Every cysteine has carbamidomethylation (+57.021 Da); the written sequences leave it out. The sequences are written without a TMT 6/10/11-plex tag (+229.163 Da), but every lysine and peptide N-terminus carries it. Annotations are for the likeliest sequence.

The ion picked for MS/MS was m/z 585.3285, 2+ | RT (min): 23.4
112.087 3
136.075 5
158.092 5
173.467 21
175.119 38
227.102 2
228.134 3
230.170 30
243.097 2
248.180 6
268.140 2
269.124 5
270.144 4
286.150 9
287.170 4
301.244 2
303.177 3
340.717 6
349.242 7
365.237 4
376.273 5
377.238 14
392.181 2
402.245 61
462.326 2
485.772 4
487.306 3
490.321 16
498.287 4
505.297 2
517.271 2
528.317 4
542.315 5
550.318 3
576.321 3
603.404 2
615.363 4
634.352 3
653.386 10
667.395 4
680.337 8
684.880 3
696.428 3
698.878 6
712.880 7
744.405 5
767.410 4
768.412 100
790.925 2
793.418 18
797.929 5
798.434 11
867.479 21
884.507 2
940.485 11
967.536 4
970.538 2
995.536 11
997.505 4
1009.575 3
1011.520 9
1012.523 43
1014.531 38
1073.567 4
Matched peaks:
112.087  imm. R-17
136.075  imm. Y
158.092  y1-17
175.119  y1
228.134  int(VQ)
230.170  tag ion
286.150  y2-17
303.177  y2
349.242  a1
377.238  b1
392.181  int(LYD)
402.245  y3
462.326  a2
490.321  b2
517.271  y4
576.321  precursor-18^2
653.386  b3
680.337  y5
768.412  b4
793.418  y6
867.479  b5
967.536  a6
995.536  b6
Hits: {"FLYDVQR": 0.99}
Formula: C52[13C]4H85N12[15N]O14
Share of listed intensity explained: 59%
Backbone bonds with an ion: 6 of 6
From protein: ubiquitinyl hydrolase 1 (CTHT_0061210, G0SF90)
Taxon: Chaetomium thermophilum
Observed mass: 1168.642 Da
Order taken from the database: none

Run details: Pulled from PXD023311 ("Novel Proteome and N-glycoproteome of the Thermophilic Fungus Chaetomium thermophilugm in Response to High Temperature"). Sample origin: Thermochaetoides thermophila. Experimental condition: strain: CGMCC 3.17990; material: mycelium; medium: CCM medium; time: 3 days growth; temperature: 30, 50 and 55 °C mixed in one TMT set; fraction: 15. The digesting enzyme was trypsin. Mass spectrometer Q Exactive Plus, fragmentation HCD.